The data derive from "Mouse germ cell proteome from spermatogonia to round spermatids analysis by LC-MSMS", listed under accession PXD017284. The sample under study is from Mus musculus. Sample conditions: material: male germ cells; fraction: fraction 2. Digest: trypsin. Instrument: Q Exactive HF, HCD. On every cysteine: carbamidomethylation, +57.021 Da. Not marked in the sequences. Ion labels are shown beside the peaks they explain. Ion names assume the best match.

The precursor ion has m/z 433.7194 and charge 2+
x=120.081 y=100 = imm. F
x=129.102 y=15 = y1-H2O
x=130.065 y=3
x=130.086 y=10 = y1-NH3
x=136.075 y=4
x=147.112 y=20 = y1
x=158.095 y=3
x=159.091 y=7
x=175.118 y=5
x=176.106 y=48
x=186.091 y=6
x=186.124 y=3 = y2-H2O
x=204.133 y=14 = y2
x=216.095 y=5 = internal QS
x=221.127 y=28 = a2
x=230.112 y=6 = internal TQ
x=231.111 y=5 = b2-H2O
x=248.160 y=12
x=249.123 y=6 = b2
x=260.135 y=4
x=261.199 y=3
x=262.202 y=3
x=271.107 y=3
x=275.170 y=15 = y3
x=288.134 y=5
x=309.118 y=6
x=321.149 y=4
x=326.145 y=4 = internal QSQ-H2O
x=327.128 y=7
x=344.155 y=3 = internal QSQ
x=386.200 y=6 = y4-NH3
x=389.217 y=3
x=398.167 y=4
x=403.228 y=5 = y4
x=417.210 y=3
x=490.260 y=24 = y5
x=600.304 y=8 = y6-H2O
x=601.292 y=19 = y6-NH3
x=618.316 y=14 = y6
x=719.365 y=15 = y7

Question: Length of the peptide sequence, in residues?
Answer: Length: 8 residues.

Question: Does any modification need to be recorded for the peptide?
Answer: No modification to report.

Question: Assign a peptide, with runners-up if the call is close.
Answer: FTQSQAGK [very high, 99%]